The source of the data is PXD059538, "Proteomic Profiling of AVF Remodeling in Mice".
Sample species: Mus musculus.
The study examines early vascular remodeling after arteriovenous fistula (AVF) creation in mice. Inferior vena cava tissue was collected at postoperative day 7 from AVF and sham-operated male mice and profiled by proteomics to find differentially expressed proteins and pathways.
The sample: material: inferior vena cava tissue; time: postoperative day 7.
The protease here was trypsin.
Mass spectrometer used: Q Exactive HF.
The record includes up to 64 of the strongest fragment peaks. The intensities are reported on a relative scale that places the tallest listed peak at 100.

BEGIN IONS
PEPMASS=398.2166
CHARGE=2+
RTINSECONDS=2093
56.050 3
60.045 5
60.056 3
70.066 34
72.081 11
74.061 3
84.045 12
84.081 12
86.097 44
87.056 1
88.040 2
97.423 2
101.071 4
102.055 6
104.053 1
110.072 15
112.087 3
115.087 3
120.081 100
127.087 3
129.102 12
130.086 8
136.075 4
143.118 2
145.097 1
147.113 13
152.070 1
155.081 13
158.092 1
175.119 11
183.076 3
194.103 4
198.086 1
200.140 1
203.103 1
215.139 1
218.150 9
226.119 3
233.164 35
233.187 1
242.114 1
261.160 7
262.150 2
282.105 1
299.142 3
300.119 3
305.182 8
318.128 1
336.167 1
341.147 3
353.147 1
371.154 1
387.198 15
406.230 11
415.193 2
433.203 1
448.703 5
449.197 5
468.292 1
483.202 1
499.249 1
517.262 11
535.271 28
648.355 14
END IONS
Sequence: FLETSAK, probability 0.65 or FIETSAK, probability 0.30
Mass alone cannot separate the I and L versions.
Observed mass: 794.419 Da
Marked peaks (top candidate): 147.113 y(1), 218.150 y(2), 305.182 y(3), 406.230 y(4), 535.271 y(5), 648.355 y(6), 261.160 b(2), 129.102 y(1)-H2O, 130.086 y(1)-NH3, 200.140 y(2)-H2O, 517.262 y(5)-H2O, 233.164 a(2), 300.119 int. ETS-H2O, 318.128 int. ETS, 60.045 immonium S, 74.061 immonium T, 84.045 immonium E-H2O, 84.081 immonium K-NH3, 86.097 immonium L/I, 102.055 immonium E, 120.081 immonium F